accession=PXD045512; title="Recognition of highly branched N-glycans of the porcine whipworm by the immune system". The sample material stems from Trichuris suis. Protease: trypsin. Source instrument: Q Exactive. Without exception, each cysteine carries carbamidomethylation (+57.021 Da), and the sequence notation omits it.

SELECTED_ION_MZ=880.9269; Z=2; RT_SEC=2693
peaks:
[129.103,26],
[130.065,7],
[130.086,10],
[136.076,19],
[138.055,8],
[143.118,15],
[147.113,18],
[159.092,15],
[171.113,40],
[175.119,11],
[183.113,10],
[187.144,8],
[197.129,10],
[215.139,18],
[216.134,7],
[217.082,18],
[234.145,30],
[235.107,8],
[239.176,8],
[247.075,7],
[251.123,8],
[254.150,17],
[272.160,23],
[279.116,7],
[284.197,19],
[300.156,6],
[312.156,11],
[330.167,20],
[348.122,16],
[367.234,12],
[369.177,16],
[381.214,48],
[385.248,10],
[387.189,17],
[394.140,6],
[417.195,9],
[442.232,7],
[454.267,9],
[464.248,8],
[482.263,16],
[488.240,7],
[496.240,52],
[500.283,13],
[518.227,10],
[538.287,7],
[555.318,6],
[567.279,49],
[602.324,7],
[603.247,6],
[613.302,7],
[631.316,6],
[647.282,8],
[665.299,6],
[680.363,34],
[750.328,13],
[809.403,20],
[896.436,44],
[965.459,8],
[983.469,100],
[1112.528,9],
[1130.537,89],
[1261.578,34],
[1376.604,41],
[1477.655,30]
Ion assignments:
| m/z | ion |
|---|---|
| 983.47 | y9 |
| 1130.54 | y10 |
| 496.24 | y4 |
| 567.28 | y5 |
| 381.21 | y3 |
| 896.44 | y8 |
| 1376.60 | y12 |
| 171.11 | b2 |
| 680.36 | y6 |
| 1261.58 | y11 |
| 1477.66 | y13 |
| 234.15 | y2 |
| 129.10 | y1-H2O |
| 272.16 | internal GLT |
| 809.40 | y7 |
| 330.17 | internal LTD |
| 284.20 | b3 |
| 147.11 | y1 |
| 215.14 | internal LT |
| 217.08 | internal TD |
| 387.19 | internal GLTD |
| 254.15 | internal GLT-H2O |
| 482.26 | b5-H2O |
| 348.12 | internal TDM |
| 143.12 | a2 |
| 367.23 | b4-H2O |
| 312.16 | internal LTD-H2O |
| 385.25 | b4 |
| 130.09 | y1-NH3 |
| 197.13 | internal LT-H2O |
| 417.20 | internal SSEL |
| 1112.53 | y10-H2O |
| 235.11 | internal FS |
| 965.46 | y9-H2O |
| 187.14 | internal LT-CO |
| 251.12 | internal MF-CO |
| 247.08 | internal DM |
| 613.30 | b6-H2O |
| 279.12 | internal MF |
| 216.13 | y2-H2O |
| 631.32 | b6 |
| 300.16 | internal LAD |
Sequence: LGLTDMFSSELADFSK [secure, 99%]
Chemical formula: C78H121N17O27S
Mass error: +3.1 ppm
Explained intensity: 83%
Cleavages seen: 14 of 15
Observed mass: 1759.839 Da